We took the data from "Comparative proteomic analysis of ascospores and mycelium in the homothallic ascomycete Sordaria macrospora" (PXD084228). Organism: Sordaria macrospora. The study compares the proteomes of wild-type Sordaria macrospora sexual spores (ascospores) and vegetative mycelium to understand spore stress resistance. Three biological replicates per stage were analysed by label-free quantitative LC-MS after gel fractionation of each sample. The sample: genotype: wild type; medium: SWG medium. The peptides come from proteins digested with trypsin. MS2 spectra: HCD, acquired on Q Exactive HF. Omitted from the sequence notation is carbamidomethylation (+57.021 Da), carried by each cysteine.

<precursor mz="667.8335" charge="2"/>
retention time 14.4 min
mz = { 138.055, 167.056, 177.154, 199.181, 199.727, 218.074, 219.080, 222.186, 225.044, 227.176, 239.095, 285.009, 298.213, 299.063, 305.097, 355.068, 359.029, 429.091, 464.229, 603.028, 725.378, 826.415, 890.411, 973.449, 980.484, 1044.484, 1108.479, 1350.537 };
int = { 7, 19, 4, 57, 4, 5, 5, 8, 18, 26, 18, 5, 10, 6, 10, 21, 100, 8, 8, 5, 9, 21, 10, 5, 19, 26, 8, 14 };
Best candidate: IIAM[Oxidation]TSTHAAM[Oxidation]R
Confidence: fairly confident, 90%
Chemical formula: C54H95N17O18S2
Matched intensity: 37%
Bonds covered: 4 of 11
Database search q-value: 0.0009
Precursor neutral mass: 1333.652 Da
Residues whose order the peaks leave open: T5-H8, A9-R12
Peak labels: 464.229 -> y4, 890.411 -> y8, 1108.479 -> y10 +AM[Oxidation], 227.176 -> b2 +II, 298.213 -> b3 +A, 826.415 -> y8-64, 973.449 -> y9-64, 1044.484 -> y10-64, 199.181 -> a2